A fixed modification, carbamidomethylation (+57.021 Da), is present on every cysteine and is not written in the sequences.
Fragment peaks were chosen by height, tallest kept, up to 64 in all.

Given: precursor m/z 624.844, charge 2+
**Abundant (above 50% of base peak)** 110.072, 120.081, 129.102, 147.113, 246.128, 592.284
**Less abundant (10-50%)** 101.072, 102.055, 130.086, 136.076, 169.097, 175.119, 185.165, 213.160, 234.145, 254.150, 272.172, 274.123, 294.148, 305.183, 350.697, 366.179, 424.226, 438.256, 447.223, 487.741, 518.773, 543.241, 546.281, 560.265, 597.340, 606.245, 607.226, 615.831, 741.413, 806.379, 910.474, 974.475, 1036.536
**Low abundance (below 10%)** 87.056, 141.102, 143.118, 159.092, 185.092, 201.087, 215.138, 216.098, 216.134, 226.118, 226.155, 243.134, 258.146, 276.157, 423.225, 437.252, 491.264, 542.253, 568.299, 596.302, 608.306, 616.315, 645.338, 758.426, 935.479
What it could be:
  LVTGHHLWASK, probability 99%
Mods: none
Formula: C58H89N17O14
Theoretical neutral mass: 1247.6775 Da
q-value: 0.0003
Observed mass: 1247.673 Da
What each peak is:
110.072,immonium H
129.102,y1-H2O
130.086,y1-NH3
147.113,y1
159.092,immonium W
185.165,a2
213.160,b2
216.134,y2-H2O
234.145,y2
258.146,int. VTG
305.183,y3
491.264,y4
518.773,y9++
568.299,y10++
615.831,prec-H2O++
645.338,b6
741.413,y6
758.426,b7
935.479,y8
1036.536,y9

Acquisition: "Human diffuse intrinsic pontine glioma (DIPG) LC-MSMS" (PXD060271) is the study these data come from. The sample analysed here came from Homo sapiens. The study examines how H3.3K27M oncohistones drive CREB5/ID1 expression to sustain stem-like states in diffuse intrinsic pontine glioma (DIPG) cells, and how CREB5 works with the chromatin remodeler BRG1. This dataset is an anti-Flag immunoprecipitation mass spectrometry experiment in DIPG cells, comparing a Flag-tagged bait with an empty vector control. Sample details: material: cells; extract: anti-Flag immunoprecipitation. Peptides were produced with trypsin as the protease. The mass spectrometer used was Q Exactive HF, with HCD as the fragmentation method.